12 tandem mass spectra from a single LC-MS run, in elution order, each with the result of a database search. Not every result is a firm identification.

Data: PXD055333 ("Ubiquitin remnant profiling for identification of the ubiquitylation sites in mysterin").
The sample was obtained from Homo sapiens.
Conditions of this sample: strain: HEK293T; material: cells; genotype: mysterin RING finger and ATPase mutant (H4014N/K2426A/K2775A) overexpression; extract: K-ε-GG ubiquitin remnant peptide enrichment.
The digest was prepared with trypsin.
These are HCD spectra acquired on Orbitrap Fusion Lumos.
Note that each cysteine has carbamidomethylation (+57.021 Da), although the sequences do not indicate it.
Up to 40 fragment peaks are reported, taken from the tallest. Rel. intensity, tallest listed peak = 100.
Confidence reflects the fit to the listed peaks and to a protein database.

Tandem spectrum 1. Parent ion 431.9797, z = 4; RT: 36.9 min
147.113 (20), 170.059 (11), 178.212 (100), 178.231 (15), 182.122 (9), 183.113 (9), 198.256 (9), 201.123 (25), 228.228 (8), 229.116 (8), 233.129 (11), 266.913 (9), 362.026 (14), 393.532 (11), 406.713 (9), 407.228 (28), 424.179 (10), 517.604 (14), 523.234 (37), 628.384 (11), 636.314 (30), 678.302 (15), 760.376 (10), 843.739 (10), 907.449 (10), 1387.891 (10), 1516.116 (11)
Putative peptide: VELHKNPEK(+114.04)EPYK
How sure: 80%
Close rivals: VELHK(+114.04)NPEKEPYK (5%)
Same sequence; the site is what is uncertain.
Explained peaks for the leading candidate:
407.23: y3
201.12: a2
147.11: y1
907.45: y6
229.12: b2

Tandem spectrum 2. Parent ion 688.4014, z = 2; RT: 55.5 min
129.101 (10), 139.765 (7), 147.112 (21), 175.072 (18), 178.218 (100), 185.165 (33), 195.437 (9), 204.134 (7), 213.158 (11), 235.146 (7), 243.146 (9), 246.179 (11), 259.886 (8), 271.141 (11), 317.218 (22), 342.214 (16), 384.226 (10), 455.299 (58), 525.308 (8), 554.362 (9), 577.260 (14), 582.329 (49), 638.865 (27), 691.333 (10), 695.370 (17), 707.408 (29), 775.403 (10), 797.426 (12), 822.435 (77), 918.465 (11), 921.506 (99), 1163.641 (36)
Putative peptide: VLK(+114.04)VDGAYVAVK
How sure: 99%
Explained peaks:
921.51: y9
822.44: y8
455.30: b3
582.33: y10²⁺
1163.64: y10
185.17: a2
707.41: y7
638.87: y11²⁺
317.22: y3
147.11: y1
342.21: int. K(+114.04)V
246.18: y2
213.16: b2
129.10: y1-H2O
554.36: b4

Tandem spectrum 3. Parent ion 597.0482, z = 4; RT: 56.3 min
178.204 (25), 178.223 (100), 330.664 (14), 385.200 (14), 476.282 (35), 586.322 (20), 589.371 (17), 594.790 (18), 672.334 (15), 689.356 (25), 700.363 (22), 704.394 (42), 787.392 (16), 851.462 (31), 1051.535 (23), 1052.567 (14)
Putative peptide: KQTIDNSQGAYQEAFDISK(+114.04)K
How sure: 90%
Explained peaks:
704.39: y5
476.28: y3
851.46: y6
1051.54: y8
700.36: b6
586.32: b5
594.79: b11-H2O²⁺
589.37: y4
787.39: b7
385.20: b7-H2O²⁺

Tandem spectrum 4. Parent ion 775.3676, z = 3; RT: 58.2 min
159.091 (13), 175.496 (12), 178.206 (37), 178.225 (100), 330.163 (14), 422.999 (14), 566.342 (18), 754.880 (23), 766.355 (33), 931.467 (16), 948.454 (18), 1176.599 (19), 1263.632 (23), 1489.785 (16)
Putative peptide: WK(+114.04)NNCPFSADENYRPLAK
How sure: 60%
Explained peaks:
1263.63: y11
1176.60: y10
948.45: y16²⁺
159.09: immonium W

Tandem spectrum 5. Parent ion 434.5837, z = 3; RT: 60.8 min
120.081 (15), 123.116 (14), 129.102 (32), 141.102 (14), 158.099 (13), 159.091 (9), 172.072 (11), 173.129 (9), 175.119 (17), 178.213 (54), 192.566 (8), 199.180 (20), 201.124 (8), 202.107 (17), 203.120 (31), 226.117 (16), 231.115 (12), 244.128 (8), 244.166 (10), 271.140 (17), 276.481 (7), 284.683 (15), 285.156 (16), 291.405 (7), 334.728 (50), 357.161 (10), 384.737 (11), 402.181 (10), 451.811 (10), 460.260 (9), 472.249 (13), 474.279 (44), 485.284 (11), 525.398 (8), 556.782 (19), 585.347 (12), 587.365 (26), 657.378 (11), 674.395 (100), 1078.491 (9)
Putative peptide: MVGNLLSLGK(+114.04)R
How sure: 99%
Explained peaks:
674.40: y5
474.28: y3
203.12: a2
587.37: y4
175.12: y1
271.14: int. VGN
285.16: int. GNL
231.12: b2
402.18: b4

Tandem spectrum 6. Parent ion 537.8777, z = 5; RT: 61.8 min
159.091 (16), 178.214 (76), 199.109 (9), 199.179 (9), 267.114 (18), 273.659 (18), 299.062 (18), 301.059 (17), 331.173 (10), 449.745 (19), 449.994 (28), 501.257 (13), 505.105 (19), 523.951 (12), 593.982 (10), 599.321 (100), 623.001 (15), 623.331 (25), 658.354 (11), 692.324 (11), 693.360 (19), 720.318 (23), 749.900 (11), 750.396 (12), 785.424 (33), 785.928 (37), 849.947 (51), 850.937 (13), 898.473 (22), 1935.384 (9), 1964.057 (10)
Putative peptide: MYAPAWVAPEALQK(+114.04)KPEDTNRR
How sure: 45%
Close rivals: MYAPAWVAPEALQKK(+114.04)PEDTNRR (45%)
Same sequence; the site is what is uncertain.
Explained peaks for the leading candidate:
599.32: y14³⁺
849.95: y13²⁺
785.93: y12²⁺+i
785.42: y12²⁺
623.33: y15³⁺+i
720.32: b6
898.47: y14²⁺
693.36: y10²⁺
267.11: a2
273.66: y4²⁺
159.09: immonium W
623.00: y15³⁺
523.95: y12³⁺
750.40: y11²⁺+i
692.32: a6
749.90: y11²⁺
331.17: y5²⁺

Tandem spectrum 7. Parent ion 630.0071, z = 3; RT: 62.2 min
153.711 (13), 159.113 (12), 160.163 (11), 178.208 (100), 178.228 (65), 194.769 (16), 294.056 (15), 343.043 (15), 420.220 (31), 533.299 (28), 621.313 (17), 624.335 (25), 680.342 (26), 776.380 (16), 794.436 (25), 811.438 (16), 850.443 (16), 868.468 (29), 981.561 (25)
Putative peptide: QISRPSAAGINLM(+15.99)IGSTR
How sure: 90%
Explained peaks:
420.22: y4
868.47: b9
533.30: y5
680.34: y6
624.34: parent-NH3³⁺
981.56: b10
811.44: b8
850.44: b9-H2O

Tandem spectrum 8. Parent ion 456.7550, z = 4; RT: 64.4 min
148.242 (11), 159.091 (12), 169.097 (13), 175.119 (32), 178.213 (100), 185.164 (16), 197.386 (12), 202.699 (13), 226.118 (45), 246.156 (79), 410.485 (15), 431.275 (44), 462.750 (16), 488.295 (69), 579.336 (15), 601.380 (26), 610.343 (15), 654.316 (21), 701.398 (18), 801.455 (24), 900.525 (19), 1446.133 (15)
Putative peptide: APQVDVDKAVAELK(+114.04)AR
How sure: 90%
Explained peaks:
246.16: y2
488.30: y3
226.12: int. PQ
175.12: y1
601.38: y4
801.46: y6
900.53: y7
169.10: b2

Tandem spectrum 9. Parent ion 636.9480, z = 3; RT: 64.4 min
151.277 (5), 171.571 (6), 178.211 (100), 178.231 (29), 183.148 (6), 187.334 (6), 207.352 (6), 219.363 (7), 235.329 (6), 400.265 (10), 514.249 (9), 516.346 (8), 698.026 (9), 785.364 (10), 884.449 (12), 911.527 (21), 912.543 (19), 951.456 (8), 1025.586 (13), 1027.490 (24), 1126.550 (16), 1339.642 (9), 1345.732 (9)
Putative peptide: MDCYNVVK(+114.04)DSWYSK
How sure: 50%
Close rivals: MDCYNVVKDSWYSK(+114.04) (5%)
Same sequence; the site is what is uncertain.
Explained peaks for the leading candidate:
1027.49: y7
1126.55: y8
1339.64: y10
514.25: y7²⁺

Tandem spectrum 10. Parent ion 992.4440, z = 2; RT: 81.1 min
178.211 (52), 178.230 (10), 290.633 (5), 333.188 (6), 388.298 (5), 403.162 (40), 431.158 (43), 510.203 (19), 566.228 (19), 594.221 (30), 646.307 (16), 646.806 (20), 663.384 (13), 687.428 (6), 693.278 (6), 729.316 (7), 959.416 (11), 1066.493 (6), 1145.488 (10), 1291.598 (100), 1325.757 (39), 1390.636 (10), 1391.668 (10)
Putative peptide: (-17.03)-QGDFYVPEMK(+114.04)ETEWK
How sure: 85%
Explained peaks:
1291.60: y9
431.16: b4
403.16: a4
594.22: b5
646.81: y9²⁺+i
566.23: a5
646.31: y9²⁺
693.28: b6
333.19: y2

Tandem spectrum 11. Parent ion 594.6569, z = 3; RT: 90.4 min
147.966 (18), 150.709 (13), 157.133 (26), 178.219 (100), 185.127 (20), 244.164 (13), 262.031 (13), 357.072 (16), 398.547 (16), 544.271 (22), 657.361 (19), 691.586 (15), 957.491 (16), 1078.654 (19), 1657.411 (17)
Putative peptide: ALVDALK(+114.04)NWIEGNPK
How sure: 90%
Explained peaks:
157.13: a2
544.27: y5
185.13: b2
657.36: y6
957.49: y8
244.16: y2

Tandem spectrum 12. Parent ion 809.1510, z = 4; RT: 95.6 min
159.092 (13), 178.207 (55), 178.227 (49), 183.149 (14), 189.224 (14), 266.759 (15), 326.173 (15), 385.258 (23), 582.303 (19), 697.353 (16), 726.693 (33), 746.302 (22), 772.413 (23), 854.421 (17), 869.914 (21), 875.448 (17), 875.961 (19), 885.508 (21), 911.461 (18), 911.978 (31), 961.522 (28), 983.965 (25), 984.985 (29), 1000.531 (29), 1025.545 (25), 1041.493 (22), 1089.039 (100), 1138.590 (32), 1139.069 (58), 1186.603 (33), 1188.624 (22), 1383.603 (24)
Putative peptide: NTDSDVNLVVPLEVIK(+114.04)GDHEFTDYMIR
How sure: 90%
Explained peaks:
1089.04: y17²⁺
1138.59: y18²⁺
983.97: y15²⁺
1383.60: y11
746.30: b7
869.91: y13²⁺
582.30: y4